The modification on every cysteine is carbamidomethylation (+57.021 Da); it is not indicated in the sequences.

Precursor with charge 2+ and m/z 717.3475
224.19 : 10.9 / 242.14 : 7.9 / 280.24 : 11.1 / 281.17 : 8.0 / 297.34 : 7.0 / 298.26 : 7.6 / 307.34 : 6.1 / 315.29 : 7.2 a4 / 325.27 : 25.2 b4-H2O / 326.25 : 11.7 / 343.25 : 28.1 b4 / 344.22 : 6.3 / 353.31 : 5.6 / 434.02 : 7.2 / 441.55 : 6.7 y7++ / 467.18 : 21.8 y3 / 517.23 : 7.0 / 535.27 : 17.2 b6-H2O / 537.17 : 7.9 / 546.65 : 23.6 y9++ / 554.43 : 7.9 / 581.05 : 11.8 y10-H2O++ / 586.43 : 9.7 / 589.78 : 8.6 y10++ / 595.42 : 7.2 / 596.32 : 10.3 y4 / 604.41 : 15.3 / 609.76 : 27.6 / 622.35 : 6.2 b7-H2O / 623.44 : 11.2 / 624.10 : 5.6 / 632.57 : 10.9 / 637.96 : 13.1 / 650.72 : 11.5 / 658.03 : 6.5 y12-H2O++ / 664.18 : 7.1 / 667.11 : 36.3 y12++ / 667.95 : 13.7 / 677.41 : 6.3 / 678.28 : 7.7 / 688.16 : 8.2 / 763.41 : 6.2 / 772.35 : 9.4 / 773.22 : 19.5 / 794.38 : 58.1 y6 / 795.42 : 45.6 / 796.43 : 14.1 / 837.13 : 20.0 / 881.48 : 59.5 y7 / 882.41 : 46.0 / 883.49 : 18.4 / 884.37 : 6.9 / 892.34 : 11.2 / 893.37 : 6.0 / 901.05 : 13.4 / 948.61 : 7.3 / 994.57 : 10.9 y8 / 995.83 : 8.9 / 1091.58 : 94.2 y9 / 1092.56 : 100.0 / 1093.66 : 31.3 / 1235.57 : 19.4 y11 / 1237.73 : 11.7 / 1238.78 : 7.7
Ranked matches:
- TPGSPLSPTEYER [0.99]
Modifications: none
Formula: C62H96N16O23
Share of listed intensity explained: 41%
Backbone bonds with an ion: 9 of 12
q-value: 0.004
Precursor neutral mass: 1432.680 Da
Peptide ends: one end was not made by the enzyme

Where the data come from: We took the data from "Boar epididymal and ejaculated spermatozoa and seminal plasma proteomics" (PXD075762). Sampled organism(s): Sus scrofa domesticus. Peptides were produced with trypsin as the protease. The spectra come from LTQ Orbitrap Velos, and fragmentation was by CID. The fragment scans are low resolution (about ±0.5 m/z).